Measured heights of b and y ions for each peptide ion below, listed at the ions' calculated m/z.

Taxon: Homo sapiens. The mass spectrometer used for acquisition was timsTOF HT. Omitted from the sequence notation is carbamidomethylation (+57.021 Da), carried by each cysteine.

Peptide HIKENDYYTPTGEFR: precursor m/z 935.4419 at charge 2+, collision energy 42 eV
251.150 36 [b2]
508.288 45 [b4]
706.352 100 [y6]
1164.532 28 [b9]
1491.639 66 [y12]

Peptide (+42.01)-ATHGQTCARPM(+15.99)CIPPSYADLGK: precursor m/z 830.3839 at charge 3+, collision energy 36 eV
317.218 100 [y3]
409.183 49 [b4]
432.245 65 [y4]
537.242 79 [b5]
947.483 77 [y9]
976.955 50 [y17(2+)]
993.935 67 [b17(2+)]
1025.458 61 [b9]
1069.495 62 [y19(2+)]
1086.967 64 [b19(2+)]
1143.509 73 [b20(2+)]
1429.577 58 [b12]

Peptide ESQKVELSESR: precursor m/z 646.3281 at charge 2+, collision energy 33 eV
391.194 44 [y3]
473.235 66 [b4]
478.226 85 [y4]
572.304 39 [b5]
591.310 64 [y5]
701.346 100 [b6]
720.352 20 [y6]
819.421 32 [y7]
947.516 59 [y8]

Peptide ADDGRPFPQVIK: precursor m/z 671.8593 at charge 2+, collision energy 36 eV
260.197 29 [y2]
359.265 55 [y3]
515.221 36 [b5]
584.377 24 [y5]
612.274 100 [b6]
731.445 23 [y6]
759.342 66 [b7]
828.498 31 [y7]
856.395 25 [b8]
984.453 28 [b9]
984.599 13 [y8]
1083.522 77 [b10]
1156.647 31 [y10]
1196.606 33 [b11]

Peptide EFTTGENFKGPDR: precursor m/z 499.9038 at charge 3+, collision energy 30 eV
387.199 36 [y3]
417.217 39 [y7(2+)]
444.220 100 [y4]
481.738 51 [y8(2+)]
510.249 51 [y9(2+)]
560.773 87 [y10(2+)]
572.315 44 [y5]
611.297 41 [y11(2+)]
719.383 45 [y6]
833.426 45 [y7]
962.469 57 [y8]
1019.490 41 [y9]

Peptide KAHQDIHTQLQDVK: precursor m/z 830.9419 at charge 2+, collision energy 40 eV
337.198 69 [b3]
361.208 36 [y3]
465.257 100 [b4]
489.267 41 [y4]
580.284 87 [b5]
693.368 28 [b6]
830.427 24 [b7]
831.457 35 [y7]
931.474 25 [b8]
968.516 30 [y8]

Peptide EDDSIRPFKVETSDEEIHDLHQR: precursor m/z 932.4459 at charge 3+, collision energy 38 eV
403.207 73 [y6(2+)]
440.236 41 [y3]
553.320 34 [y4]
594.306 96 [b10(2+)]
668.347 47 [y5]
716.321 48 [b6]
805.406 34 [y6]
810.381 100 [b14(2+)]
918.490 31 [y7]
960.442 31 [b8]
995.966 34 [b17(2+)]
1040.508 34 [y17(2+)]
1064.495 73 [b18(2+)]
1122.009 46 [b19(2+)]
1176.576 27 [y9]
1178.551 50 [b20(2+)]